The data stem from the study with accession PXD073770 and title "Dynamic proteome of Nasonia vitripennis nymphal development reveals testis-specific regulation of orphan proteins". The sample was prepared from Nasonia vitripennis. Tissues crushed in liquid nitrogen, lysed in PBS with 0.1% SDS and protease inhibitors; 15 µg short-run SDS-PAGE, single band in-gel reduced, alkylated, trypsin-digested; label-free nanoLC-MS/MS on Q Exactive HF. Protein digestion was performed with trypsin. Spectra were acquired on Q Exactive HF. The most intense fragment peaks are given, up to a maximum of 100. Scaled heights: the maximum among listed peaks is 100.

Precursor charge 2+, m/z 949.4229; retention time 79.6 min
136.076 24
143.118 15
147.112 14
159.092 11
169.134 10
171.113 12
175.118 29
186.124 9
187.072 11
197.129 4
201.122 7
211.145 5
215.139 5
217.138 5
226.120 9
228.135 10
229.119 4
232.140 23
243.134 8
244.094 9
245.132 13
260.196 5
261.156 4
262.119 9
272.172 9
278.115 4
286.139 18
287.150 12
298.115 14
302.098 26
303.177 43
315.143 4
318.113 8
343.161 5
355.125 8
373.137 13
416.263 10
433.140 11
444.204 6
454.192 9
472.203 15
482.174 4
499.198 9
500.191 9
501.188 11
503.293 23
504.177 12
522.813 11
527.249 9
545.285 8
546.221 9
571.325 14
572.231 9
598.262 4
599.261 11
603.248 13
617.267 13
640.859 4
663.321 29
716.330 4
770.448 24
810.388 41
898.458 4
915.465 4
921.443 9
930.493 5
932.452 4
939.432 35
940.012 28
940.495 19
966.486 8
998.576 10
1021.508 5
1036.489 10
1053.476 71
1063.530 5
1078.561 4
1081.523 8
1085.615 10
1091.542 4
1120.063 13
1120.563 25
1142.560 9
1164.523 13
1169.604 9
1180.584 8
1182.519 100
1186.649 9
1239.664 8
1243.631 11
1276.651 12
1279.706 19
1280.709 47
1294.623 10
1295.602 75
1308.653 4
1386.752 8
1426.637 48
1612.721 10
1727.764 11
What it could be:
  VADGEMLENEFC(cam)SIAGR: 99%
Elemental formula: C78H124N22O29S2; Calculated monoisotopic mass: 1896.8346 Da; Share of listed intensity explained: 53%; Protein: Lysine--tRNA ligase (100114247, A0A7M7IQY8); Protein's organism: Nasonia vitripennis; Residues whose order the peaks leave open: V1-A2
Peak identities: y10 at 1182.52 | y11 at 1295.60 | y9 at 1053.48 | y12 at 1426.64 | y3 at 303.18 | y7 at 810.39 | y8 at 939.43 | y1 at 175.12 | y6 at 663.32 | DGE internal at 302.10 | y2 at 232.14 | y5 at 503.29 | b3 at 286.14 | a2 at 143.12 | b5 at 472.20 | ENE internal at 373.14 | b6 at 603.25 | ML internal at 245.13 | b2 at 171.11 | DGEM internal at 433.14 | AD internal at 187.07 | y4 at 416.26 | y14 at 1612.72 | EN internal at 244.09 | b5-H2O at 454.19 | GEM internal at 318.11 | ENE-H2O internal at 355.13 | LE internal at 243.13 | SI internal at 201.12 | a5 at 444.20 | b4 at 343.16 | ML-CO internal at 217.14 | LE-CO internal at 215.14 | b7 at 716.33